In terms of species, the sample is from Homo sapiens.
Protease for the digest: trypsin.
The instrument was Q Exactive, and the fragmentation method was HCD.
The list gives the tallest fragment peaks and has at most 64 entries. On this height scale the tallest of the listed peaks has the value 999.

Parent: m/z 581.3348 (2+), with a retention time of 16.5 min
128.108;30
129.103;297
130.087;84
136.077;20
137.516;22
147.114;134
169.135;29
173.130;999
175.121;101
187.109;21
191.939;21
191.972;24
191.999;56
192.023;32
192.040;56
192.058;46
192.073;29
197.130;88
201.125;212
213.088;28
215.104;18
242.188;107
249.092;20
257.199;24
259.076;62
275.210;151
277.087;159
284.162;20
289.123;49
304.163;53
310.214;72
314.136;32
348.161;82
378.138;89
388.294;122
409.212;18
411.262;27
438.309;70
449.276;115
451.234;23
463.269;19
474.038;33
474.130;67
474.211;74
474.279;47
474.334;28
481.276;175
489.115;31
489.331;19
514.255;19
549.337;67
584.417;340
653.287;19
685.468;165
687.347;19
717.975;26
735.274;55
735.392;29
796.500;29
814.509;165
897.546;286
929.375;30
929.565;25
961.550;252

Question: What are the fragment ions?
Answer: {"y1 +K": 147.114, "y2 +K": 275.210, "y3 +L": 388.294, "y5 +PV": 584.417, "y6 +T": 685.468, "y7 +E": 814.509, "y8 +M[+15.9949]": 961.550, "y8++": 481.276, "b2 +SI": 201.125, "b3 +M[+15.9949]": 348.161, "y1-H2O": 129.103, "y1-NH3": 130.087, "y2-H2O": 257.199, "y7-H2O": 796.500, "y8-CH4SO": 897.546, "y8-CH4SO++": 449.276, "b3-CH4SO": 284.162, "b5-CH4SO": 514.255, "a2": 173.130, "prec-CH4SO++": 549.337, "internal PV-CO": 169.135, "internal PV": 197.130, "internal LK": 242.188, "internal M[+15.9949]E-CO": 249.092, "internal M[+15.9949]E-H2O": 259.076, "internal M[+15.9949]E": 277.087, "internal PVL": 310.214, "internal M[+15.9949]ET": 378.138, "internal TPVL": 411.262, "internal PVLK": 438.309}

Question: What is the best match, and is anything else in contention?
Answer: {"SIM[+15.9949]ETPVLKK": "secure"}

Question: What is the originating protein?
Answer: Structure-specific endonuclease subunit SLX4 (SLX4, Q8IY92), residues 1567 to 1576.

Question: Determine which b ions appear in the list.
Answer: b2 and b3.

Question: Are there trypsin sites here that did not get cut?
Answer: After K9; 1 in total.